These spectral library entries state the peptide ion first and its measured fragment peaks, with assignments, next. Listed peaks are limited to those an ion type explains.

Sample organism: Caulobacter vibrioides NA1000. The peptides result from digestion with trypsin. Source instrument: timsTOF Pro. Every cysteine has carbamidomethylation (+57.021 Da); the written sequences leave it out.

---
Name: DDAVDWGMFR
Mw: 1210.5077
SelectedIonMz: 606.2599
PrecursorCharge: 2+
mz: [231.059, 274.108, 284.083, 286.139, 302.098, 302.113, 305.159, 348.670, 373.168, 401.167, 498.183, 510.247, 516.192, 696.328, 811.353, 872.314, 910.415, 981.451]
intensity: [0.14, 0.02, 0.03, 0.04, 0.30, 0.07, 0.02, 0.02, 0.02, 0.09, 0.02, 0.29, 0.09, 0.34, 1.00, 0.03, 0.12, 0.04]
assignment: ["b2", "a3", "b3-H2O", "DAV internal", "b3", "DW internal", "y2-NH3", "y5++", "a4", "b4", "b5-H2O", "y4", "b5", "y5", "y6", "b8-H2O", "y7", "y8"]
Assignment confidence: secure, 99%

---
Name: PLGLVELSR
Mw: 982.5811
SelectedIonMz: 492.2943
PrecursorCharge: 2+
mz: [229.115, 268.163, 270.182, 375.232, 381.249, 387.231, 399.222, 480.311, 504.277, 603.343, 716.432, 773.449, 886.527, 983.590]
intensity: [0.02, 0.03, 0.02, 0.10, 0.06, 0.03, 0.02, 0.04, 0.14, 0.25, 0.16, 1.00, 0.28, 0.30]
assignment: ["VE internal", "b3", "GLV internal", "y3", "b4", "y7++", "GLVE internal", "b5", "y4", "y5", "y6", "y7", "y8", "parent"]
Assignment confidence: secure, 99%